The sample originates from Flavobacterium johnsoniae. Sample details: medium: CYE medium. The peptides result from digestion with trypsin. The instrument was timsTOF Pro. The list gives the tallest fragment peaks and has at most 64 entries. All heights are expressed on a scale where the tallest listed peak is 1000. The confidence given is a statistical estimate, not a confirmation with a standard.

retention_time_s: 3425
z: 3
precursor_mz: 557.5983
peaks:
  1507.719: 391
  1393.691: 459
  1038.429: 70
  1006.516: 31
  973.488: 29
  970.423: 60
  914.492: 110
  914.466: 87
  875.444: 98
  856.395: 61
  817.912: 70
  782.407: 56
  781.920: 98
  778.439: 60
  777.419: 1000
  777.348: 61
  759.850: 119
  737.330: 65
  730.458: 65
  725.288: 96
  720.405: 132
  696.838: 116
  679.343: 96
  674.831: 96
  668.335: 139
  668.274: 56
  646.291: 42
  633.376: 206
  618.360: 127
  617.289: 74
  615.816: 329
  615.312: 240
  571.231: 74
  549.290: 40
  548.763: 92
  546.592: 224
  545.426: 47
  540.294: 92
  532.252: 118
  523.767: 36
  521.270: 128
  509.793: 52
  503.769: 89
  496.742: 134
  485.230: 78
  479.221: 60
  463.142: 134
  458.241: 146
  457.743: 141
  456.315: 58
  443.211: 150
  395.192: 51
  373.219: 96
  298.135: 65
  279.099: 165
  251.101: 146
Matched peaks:
  373.219 y3
  633.376 y5
  720.405 y6
  777.419 y7
  914.492 y8
  457.743 y8++
  615.312 y11++
  696.838 y12++
  1507.719 y13
  279.099 b2
  1038.429 b9
  549.290 y10-NH3++
  251.101 a2
  458.241 y8++ M+1
  615.816 y11++ M+1
Possible sequences:
#1 YDYN[Deamidated]SIHGSIFTPR: 95%
Modified residues: deamidation on N4
Formula: C76H107N19O24
Precursor error: -0.3 ppm
Share of listed intensity explained: 47%
Bonds covered: 8 of 13
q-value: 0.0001
Order not fixed by the main ion series: N4-I6, I10-F11, T12-R14